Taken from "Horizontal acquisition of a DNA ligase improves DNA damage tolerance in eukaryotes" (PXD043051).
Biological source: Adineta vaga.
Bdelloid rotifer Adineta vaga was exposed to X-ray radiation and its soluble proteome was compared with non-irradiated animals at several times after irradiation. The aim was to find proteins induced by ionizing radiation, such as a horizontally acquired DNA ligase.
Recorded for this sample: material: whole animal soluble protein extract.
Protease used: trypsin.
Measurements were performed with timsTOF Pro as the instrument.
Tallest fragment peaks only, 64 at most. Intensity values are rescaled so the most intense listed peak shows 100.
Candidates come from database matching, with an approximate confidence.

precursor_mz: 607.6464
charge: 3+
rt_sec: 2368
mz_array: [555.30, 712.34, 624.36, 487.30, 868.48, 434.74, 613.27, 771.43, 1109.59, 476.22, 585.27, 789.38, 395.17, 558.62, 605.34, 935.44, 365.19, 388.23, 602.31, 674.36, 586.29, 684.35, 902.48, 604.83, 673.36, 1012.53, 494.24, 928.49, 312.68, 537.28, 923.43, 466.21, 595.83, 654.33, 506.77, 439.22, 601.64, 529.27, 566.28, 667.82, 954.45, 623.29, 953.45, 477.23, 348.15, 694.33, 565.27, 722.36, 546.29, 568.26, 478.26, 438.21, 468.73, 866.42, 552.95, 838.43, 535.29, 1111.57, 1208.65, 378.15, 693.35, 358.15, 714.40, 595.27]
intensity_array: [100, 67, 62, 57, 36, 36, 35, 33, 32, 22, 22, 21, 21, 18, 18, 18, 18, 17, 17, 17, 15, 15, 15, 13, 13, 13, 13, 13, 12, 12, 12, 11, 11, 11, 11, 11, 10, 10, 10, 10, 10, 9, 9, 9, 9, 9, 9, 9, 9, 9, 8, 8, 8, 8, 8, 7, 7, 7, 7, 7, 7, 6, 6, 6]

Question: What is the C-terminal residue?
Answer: R, arginine.

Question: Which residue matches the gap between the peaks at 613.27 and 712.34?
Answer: The separation is 99.07, consistent with valine (V) at residue mass 99.07.

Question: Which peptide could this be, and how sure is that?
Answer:
#1 FAEQHVPGSPFHVNVR 0.99

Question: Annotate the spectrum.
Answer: y5++ 312.68, b3+ 348.15, int(QHV) 365.19, y3+ 388.23, int(EQH) 395.17, y7++ 434.74, int(AEQH) 466.21, b4+ 476.22, b9++ 477.23, y8++ 478.26, y4+ 487.30, int(EQHV) 494.24, y9++ 506.77, y10-H2O++ 546.29, y10++ 555.30, y15+++ 558.62, b5-H2O+ 595.27, y11-H2O++ 595.83, prec-H2O+++ 601.64, y11++ 604.83, y11++ isotope 605.34, b5+ 613.27, int(PGSPFH) 623.29, y5+ 624.36, b12++ 667.82, y12++ 673.36, a6+ 684.35, b6-H2O+ 694.33, b6+ 712.34, y6+ 771.43, b8+ 866.42, y7+ 868.48, b9-H2O+ 935.44, b9+ 953.45, b9+ isotope 954.45, y9+ 1012.53, y10+ 1109.59, y11+ 1208.65